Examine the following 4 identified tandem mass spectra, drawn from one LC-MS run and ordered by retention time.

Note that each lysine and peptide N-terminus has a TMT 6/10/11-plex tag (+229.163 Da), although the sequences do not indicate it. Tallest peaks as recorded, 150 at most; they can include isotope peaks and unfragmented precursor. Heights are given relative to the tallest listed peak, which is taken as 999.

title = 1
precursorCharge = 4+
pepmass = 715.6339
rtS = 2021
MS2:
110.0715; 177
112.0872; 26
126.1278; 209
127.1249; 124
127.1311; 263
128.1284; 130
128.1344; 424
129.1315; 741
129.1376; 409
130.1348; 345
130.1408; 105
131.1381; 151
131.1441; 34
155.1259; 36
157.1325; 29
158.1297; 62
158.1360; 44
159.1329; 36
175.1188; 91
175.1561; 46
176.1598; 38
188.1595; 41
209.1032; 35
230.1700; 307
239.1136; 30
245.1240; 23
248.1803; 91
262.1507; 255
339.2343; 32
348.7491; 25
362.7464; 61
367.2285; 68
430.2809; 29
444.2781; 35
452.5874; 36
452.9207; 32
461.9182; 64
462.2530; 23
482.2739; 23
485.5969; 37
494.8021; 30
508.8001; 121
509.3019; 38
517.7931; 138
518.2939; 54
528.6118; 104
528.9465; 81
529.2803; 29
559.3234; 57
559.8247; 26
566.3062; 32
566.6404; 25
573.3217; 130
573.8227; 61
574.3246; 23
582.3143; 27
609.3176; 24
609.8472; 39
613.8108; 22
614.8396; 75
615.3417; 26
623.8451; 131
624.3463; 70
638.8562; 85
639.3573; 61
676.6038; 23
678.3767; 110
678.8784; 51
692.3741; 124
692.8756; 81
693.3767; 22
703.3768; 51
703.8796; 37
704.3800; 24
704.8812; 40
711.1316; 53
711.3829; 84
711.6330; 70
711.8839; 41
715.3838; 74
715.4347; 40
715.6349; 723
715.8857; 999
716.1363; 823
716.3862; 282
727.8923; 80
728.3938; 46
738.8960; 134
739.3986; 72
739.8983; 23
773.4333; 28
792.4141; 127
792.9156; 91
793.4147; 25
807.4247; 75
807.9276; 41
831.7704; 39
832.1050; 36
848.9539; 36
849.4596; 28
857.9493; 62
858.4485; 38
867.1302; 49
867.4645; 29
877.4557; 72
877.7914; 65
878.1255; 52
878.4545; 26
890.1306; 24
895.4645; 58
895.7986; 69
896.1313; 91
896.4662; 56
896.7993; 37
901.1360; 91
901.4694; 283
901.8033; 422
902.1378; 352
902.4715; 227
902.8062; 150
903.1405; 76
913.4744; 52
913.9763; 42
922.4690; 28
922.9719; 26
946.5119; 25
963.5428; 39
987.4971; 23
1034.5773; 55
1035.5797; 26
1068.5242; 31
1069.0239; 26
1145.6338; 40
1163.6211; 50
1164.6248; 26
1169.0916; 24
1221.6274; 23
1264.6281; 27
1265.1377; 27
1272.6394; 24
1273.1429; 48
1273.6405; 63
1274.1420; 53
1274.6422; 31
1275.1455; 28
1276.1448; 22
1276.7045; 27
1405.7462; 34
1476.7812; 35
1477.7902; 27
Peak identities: y1 +R = 175.1188; y2 +S = 262.1507; y6 = 963.5428; y6++ = 482.2739; y7 +A = 1034.5773; y7++ = 517.7931; y8 +E = 1163.6211; y8++ = 582.3143; y9 +L = 1276.7045; y9++ = 638.8562; y10 +E = 1405.7462; y10++ = 703.3768; y11 +A = 1476.7812; y11++ = 738.8960; y12++ +H = 807.4247; y13++ +T = 857.9493; y14++ +E = 922.4690; y16++ +YE = 1068.5242; y17+++ +K = 831.7704; b1 +H = 367.2285; b2++ +K = 362.7464; b3++ +Y = 444.2781; b4++ +E = 508.8001; b5 +E = 1145.6338; b5++ = 573.3217; b6++ +T = 623.8451; b7++ +H = 692.3741; b7+++ = 461.9182; b8++ +A = 727.8923; b8+++ = 485.5969; b9++ +E = 792.4141; b9+++ = 528.6118; b10++ +L = 848.9539; b10+++ = 566.3062; b11++ +E = 913.4744; b11+++ = 609.3176; y2-NH3 = 245.1240; y6-NH3 = 946.5119; b6-H2O++ = 614.8396; a1 = 339.2343; precursor-H2O++++ = 711.1316; precursor-NH3++++ = 711.3829; precursor++++ = 715.6349; int HA = 209.1032; int TH = 239.1136; immonium H = 110.0715; immonium R-NH3 = 112.0872; tag ion = 230.1700; reporter ion = 126.1278; reporter ion = 127.1249; reporter ion = 127.1311; reporter ion = 128.1284; reporter ion = 128.1344; reporter ion = 129.1315; reporter ion = 129.1376; reporter ion = 130.1348; reporter ion = 130.1408; reporter ion = 131.1381; reporter ion = 131.1441; b7+++ 13C = 462.2530; b4++ 13C = 509.3019; y7++ 13C = 518.2939; b9+++ 13C = 528.9465; b9+++ 13C2 = 529.2803; b10+++ 13C = 566.6404; b5++ 13C = 573.8227; b5++ 13C2 = 574.3246; b6-H2O++ 13C = 615.3417; b6++ 13C = 624.3463; y9++ 13C = 639.3573; b7++ 13C = 692.8756; b7++ 13C2 = 693.3767; y10++ 13C = 703.8796; y10++ 13C2 = 704.3800; y10++ 13C3 = 704.8812; precursor-NH3++++ 13C = 711.6330; precursor-NH3++++ 13C2 = 711.8839; precursor++++ 13C = 715.8857; precursor++++ 13C2 = 716.1363; precursor++++ 13C3 = 716.3862; b8++ 13C = 728.3938; y11++ 13C = 739.3986; y11++ 13C2 = 739.8983; b9++ 13C = 792.9156; b9++ 13C2 = 793.4147; y12++ 13C = 807.9276; y17+++ 13C = 832.1050; b10++ 13C = 849.4596; y13++ 13C = 858.4485; b11++ 13C = 913.9763; y14++ 13C = 922.9719; y7 13C = 1035.5797; y16++ 13C = 1069.0239; y8 13C = 1164.6248; y11 13C = 1477.7902
ID: HKYEETHAELEASQKESR
How sure: confident, 99%
Alternatives: none in contention
Monoisotopic mass: 2858.5131 Da | Mass error: -2.3 ppm | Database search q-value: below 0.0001 | Organism: Equus caballus

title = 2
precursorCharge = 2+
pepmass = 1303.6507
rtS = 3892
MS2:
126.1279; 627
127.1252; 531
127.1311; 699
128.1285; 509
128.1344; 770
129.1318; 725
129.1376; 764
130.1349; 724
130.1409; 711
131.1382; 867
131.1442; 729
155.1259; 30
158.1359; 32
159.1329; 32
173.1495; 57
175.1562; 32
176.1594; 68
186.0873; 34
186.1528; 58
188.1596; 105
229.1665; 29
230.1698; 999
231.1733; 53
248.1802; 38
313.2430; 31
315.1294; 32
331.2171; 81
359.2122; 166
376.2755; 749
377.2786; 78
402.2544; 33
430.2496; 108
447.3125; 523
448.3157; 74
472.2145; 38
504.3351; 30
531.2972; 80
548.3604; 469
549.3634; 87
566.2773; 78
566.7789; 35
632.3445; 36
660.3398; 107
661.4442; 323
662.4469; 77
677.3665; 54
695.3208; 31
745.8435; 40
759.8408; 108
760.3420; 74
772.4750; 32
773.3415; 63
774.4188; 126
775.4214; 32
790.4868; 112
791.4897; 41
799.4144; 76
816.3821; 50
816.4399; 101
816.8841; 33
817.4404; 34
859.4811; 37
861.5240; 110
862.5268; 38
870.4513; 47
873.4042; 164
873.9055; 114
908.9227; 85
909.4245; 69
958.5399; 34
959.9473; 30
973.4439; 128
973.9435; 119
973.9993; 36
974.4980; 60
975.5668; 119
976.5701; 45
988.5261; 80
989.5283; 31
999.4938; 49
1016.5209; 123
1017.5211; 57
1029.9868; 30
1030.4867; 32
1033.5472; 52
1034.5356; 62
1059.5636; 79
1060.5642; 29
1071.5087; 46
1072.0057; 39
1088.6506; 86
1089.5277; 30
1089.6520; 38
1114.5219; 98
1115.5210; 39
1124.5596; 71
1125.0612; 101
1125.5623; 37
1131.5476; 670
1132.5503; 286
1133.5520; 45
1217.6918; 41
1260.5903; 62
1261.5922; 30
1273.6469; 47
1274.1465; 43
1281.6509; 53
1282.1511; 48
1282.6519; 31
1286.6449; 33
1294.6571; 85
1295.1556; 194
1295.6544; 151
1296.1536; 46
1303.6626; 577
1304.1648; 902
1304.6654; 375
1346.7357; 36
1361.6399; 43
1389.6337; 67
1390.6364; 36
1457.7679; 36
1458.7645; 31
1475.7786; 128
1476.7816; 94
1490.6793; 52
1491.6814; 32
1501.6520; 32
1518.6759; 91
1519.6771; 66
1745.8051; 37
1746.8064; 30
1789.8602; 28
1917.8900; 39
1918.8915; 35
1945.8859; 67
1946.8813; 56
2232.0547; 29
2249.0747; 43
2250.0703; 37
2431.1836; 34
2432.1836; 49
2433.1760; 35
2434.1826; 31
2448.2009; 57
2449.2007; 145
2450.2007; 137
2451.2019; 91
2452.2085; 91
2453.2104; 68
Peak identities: y1 +K = 376.2755; y2 +A = 447.3125; y3 +T = 548.3604; y4 +L = 661.4442; y5 +E = 790.4868; y6 +A = 861.5240; y7 +N = 975.5668; y8 +I = 1088.6506; y9 +E = 1217.6918; y10 +E = 1346.7357; y11 +E = 1475.7786; y15++ = 973.9993; y18++ +ATE = 1124.5596; b1 +E = 359.2122; b2 +A = 430.2496; b3 +T = 531.2972; b4 +E = 660.3398; b5 +R = 816.4399; b7 +AE = 1016.5209; b8 +D = 1131.5476; b9 +E = 1260.5903; b10 +E = 1389.6337; b10++ = 695.3208; b11 +E = 1518.6759; b11++ = 759.8408; b12++ +I = 816.3821; b13 +N = 1745.8051; b13++ = 873.4042; b14++ +A = 908.9227; b15 +E = 1945.8859; b15++ = 973.4439; b16++ +L = 1029.9868; y5-H2O = 772.4750; y7-NH3 = 958.5399; y11-H2O = 1457.7679; b5-NH3 = 799.4144; b6-NH3 = 870.4513; b7-NH3 = 999.4938; b8-NH3 = 1114.5219; b11-NH3 = 1501.6520; b17-H2O++ = 1071.5087; a1 = 331.2171; a2 = 402.2544; a4 = 632.3445; a7 = 988.5261; a10 = 1361.6399; a11 = 1490.6793; a15 = 1917.8900; precursor-H2O++ = 1294.6571; precursor-NH3++ = 1295.1556; precursor++ = 1303.6626; int NA = 186.0873; int NAE = 315.1294; int RAED = 472.2145; tag ion = 230.1698; reporter ion = 126.1279; reporter ion = 127.1252; reporter ion = 127.1311; reporter ion = 128.1285; reporter ion = 128.1344; reporter ion = 129.1318; reporter ion = 129.1376; reporter ion = 130.1349; reporter ion = 130.1409; reporter ion = 131.1382; reporter ion = 131.1442; tag ion 13C = 231.1733; y1 13C = 377.2786; y2 13C = 448.3157; y3 13C = 549.3634; y4 13C = 662.4469; b11++ 13C = 760.3420; y5 13C = 791.4897; b12++ 13C = 816.8841; b5 13C = 817.4404; y6 13C = 862.5268; b13++ 13C = 873.9055; b14++ 13C = 909.4245; b15++ 13C = 973.9435; y15++ 13C = 974.4980; y7 13C = 976.5701; a7 13C = 989.5283; b7 13C = 1017.5211; b16++ 13C = 1030.4867; b17-H2O++ 13C = 1072.0057; y8 13C = 1089.6520; b8-NH3 13C = 1115.5210; y18++ 13C = 1125.0612; y18++ 13C2 = 1125.5623; b8 13C = 1132.5503; b8 13C2 = 1133.5520; b9 13C = 1261.5922; precursor-NH3++ 13C = 1295.6544; precursor-NH3++ 13C2 = 1296.1536; precursor++ 13C = 1304.1648; precursor++ 13C2 = 1304.6654; b10 13C = 1390.6364; y11-H2O 13C = 1458.7645; y11 13C = 1476.7816; a11 13C = 1491.6814; b11 13C = 1519.6771; b13 13C = 1746.8064; a15 13C = 1918.8915; b15 13C = 1946.8813
ID: EATERAEDEEEINAELTAK
How sure: confident, 99%
Alternatives: none in contention
Monoisotopic mass: 2605.3125 Da | Mass error: -9.8 ppm | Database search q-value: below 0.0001 | Organism: Equus caballus

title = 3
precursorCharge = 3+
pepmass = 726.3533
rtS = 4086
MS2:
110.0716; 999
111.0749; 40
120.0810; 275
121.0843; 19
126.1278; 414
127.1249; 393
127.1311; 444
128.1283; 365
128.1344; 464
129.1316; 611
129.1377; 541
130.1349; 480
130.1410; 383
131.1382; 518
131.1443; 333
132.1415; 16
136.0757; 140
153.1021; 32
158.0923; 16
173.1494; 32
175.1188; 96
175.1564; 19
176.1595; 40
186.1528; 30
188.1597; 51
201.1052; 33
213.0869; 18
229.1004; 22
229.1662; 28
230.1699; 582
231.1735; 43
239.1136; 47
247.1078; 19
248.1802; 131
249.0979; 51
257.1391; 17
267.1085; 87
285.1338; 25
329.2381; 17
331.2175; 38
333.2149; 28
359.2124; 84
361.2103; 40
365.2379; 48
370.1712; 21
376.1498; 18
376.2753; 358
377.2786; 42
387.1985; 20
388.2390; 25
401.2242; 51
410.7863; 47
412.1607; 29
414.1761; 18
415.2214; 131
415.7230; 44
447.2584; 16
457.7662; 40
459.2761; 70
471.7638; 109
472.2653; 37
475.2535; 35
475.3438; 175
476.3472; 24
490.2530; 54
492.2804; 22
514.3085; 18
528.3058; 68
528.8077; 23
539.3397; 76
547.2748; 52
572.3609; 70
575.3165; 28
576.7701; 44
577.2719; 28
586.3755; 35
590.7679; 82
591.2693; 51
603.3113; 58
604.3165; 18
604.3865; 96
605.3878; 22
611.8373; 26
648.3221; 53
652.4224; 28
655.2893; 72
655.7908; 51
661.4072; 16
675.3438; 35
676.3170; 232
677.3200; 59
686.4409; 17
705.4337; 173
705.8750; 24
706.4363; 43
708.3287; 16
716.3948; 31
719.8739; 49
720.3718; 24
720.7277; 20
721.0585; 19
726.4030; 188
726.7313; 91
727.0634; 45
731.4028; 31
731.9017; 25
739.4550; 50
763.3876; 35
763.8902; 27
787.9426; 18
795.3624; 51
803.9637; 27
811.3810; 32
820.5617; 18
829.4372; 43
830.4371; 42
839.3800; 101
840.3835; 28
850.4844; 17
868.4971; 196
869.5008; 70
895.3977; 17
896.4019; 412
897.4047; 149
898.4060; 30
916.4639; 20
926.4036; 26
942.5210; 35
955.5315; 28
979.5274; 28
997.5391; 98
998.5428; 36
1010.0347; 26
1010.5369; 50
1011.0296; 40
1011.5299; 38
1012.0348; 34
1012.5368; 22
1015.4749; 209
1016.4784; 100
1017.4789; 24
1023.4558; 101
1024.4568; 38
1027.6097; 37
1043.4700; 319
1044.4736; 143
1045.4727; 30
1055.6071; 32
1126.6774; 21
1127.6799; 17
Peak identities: y1 +K = 376.2753; y2 +V = 475.3438; y3 +E = 604.3865; y4 +T = 705.4337; y5 +Y = 868.4971; y6 +E = 997.5391; b1 +E = 359.2124; b2 +M = 490.2530; b3 +G = 547.2748; b4 +E = 676.3170; b5 +Y = 839.3800; b6 +G = 896.4019; b7 +F = 1043.4700; b8++ +H = 590.7679; b9++ +E = 655.2893; y3-H2O = 586.3755; y5-H2O = 850.4844; y6-H2O = 979.5274; a1 = 331.2175; a4 = 648.3221; a5 = 811.3810; a7 = 1015.4749; int HE-CO = 239.1136; int HE-H2O = 249.0979; int FH-CO = 257.1391; int HE = 267.1085; int FH = 285.1338; int FHE = 414.1761; immonium H = 110.0716; immonium F = 120.0810; immonium Y = 136.0757; tag ion = 230.1699; reporter ion = 126.1278; reporter ion = 127.1249; reporter ion = 127.1311; reporter ion = 128.1283; reporter ion = 128.1344; reporter ion = 129.1316; reporter ion = 129.1377; reporter ion = 130.1349; reporter ion = 130.1410; reporter ion = 131.1382; reporter ion = 131.1443; immonium H 13C = 111.0749; immonium F 13C = 121.0843; reporter ion 13C = 132.1415; tag ion 13C = 231.1735; y1 13C = 377.2786; y2 13C = 476.3472; b8++ 13C = 591.2693; y3 13C = 605.3878; b9++ 13C = 655.7908; b4 13C = 677.3200; y4 13C = 706.4363; b5 13C = 840.3835; y5 13C = 869.5008; b6 13C = 897.4047; b6 13C2 = 898.4060; y6 13C = 998.5428; a7 13C = 1016.4784; a7 13C2 = 1017.4789; b7 13C = 1044.4736; b7 13C2 = 1045.4727
ID: EMGEYGFHEYTEVK
How sure: confident, 99%
Alternatives: none in contention
Monoisotopic mass: 2176.0553 Da | Mass error: -7.9 ppm | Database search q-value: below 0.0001 | Organism: Equus caballus
Probably co-isolated: RGEQELLVPMSSAYPDR (3+, m/z 726.37): y1 = 175.1188; y3 = 387.1985; y6 = 708.3287; y7 = 795.3624; b5 = 829.4372; y8 = 926.4036; b6 = 942.5210; y9 = 1023.4558; b7 = 1055.6071

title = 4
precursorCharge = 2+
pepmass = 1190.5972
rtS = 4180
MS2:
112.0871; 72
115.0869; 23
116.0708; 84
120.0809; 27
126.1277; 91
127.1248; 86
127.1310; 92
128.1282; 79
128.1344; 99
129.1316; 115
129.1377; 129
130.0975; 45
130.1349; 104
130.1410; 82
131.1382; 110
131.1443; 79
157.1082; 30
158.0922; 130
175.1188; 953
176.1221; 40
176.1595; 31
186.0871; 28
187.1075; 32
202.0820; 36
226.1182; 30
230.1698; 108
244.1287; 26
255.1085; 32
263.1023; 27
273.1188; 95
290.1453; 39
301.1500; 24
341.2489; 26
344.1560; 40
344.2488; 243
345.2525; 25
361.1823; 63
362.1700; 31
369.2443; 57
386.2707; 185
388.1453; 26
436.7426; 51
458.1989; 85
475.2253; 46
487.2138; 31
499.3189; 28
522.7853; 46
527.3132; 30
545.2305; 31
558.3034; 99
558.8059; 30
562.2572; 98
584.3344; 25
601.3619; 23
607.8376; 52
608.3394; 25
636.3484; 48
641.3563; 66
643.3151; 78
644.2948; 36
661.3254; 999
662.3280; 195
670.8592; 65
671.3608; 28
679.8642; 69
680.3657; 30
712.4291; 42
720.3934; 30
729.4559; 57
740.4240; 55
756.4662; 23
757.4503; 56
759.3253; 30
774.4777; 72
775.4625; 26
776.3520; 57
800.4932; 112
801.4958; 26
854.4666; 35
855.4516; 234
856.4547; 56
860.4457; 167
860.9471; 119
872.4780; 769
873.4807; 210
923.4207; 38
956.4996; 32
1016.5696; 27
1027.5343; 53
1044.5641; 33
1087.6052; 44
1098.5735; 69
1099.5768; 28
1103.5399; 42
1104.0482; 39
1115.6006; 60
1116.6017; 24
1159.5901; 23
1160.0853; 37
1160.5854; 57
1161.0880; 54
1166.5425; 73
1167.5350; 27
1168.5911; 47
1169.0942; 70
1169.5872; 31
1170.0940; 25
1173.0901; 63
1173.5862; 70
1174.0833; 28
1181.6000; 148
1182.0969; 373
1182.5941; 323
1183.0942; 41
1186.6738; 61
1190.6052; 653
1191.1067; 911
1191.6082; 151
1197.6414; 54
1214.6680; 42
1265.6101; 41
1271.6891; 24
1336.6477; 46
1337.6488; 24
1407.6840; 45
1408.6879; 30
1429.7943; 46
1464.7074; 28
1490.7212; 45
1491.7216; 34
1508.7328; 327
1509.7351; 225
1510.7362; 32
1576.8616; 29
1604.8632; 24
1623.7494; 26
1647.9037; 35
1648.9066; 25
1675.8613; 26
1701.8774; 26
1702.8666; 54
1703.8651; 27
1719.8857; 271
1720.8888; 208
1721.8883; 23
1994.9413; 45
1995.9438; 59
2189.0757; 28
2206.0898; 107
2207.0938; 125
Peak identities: y1 +R = 175.1188; y2 +D = 290.1453; y3 +A = 361.1823; y4 +N = 475.2253; y5 +S = 562.2572; y6 +V = 661.3254; y7 +D = 776.3520; y8 +F = 923.4207; y11 +GSV = 1166.5425; y12 +V = 1265.6101; y13 +A = 1336.6477; y14 +A = 1407.6840; y15 +T = 1508.7328; y16 +D = 1623.7494; y21 = 1994.9413; b1 +R = 386.2707; b4 +GTG = 601.3619; b6 +GV = 757.4503; b7 +D = 872.4780; b9 +TA = 1044.5641; b10 +A = 1115.6006; b11 +V = 1214.6680; b11++ = 607.8376; b12 +G = 1271.6891; b12++ = 636.3484; b13++ +S = 679.8642; b15 +VF = 1604.8632; b16 +D = 1719.8857; b16++ = 860.4457; b21 = 2206.0898; b21++ = 1103.5399; y1-H2O = 157.1082; y1-NH3 = 158.0922; y2-NH3 = 273.1188; y3-NH3 = 344.1560; y4-NH3 = 458.1989; y5-NH3 = 545.2305; y6-H2O = 643.3151; y6-NH3 = 644.2948; y7-NH3 = 759.3253; y15-H2O = 1490.7212; b3-NH3 = 527.3132; b4-NH3 = 584.3344; b5-NH3 = 641.3563; b6-NH3 = 740.4240; b7-H2O = 854.4666; b7-NH3 = 855.4516; b8-NH3 = 956.4996; b9-NH3 = 1027.5343; b10-NH3 = 1098.5735; b11-NH3 = 1197.6414; b13-H2O++ = 670.8592; b14-H2O++ = 720.3934; b16-H2O = 1701.8774; b16-NH3 = 1702.8666; a6 = 729.4559; a9 = 1016.5696; a10 = 1087.6052; a11 = 1186.6738; a15 = 1576.8616; precursor-H2O++ = 1181.6000; precursor-NH3++ = 1182.0969; precursor++ = 1190.6052; int NA = 186.0871; int SV = 187.1075; int SN = 202.0820; int TAA-H2O = 226.1182; int TAA = 244.1287; int FD = 263.1023; int VSN = 301.1500; int VFD = 362.1700; int SNAD = 388.1453; immonium R-NH3 = 112.0871; immonium F = 120.0809; tag ion = 230.1698; reporter ion = 126.1277; reporter ion = 127.1248; reporter ion = 127.1310; reporter ion = 128.1282; reporter ion = 128.1344; reporter ion = 129.1316; reporter ion = 129.1377; reporter ion = 130.1349; reporter ion = 130.1410; reporter ion = 131.1382; reporter ion = 131.1443; y1 13C = 176.1221; b11++ 13C = 608.3394; y6 13C = 662.3280; b13-H2O++ 13C = 671.3608; b13++ 13C = 680.3657; b7-NH3 13C = 856.4547; b16++ 13C = 860.9471; b7 13C = 873.4807; b10-NH3 13C = 1099.5768; b21++ 13C = 1104.0482; b10 13C = 1116.6017; precursor-NH3++ 13C = 1182.5941; precursor-NH3++ 13C2 = 1183.0942; precursor++ 13C = 1191.1067; precursor++ 13C2 = 1191.6082; y13 13C = 1337.6488; y14 13C = 1408.6879; y15-H2O 13C = 1491.7216; y15 13C = 1509.7351; y15 13C2 = 1510.7362; b16-NH3 13C = 1703.8651; b16 13C = 1720.8888; b16 13C2 = 1721.8883; y21 13C = 1995.9438; b21 13C = 2207.0938
ID: RGTGGVDTAAVGSVFDVSNADR
How sure: confident, 99%
Alternatives: none in contention
Monoisotopic mass: 2379.1982 Da | Mass error: -7.7 ppm | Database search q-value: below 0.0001 | Organism: Equus caballus

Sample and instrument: Species of origin: Equus caballus. Experimental condition: strain: Thoroughbred; material: gluteus medius muscle; mixed groups: 5 RER-susceptible and 5 control horses in one TMT11 multiplex. The protease used was trypsin. The instrument in this experiment was Q Exactive HF.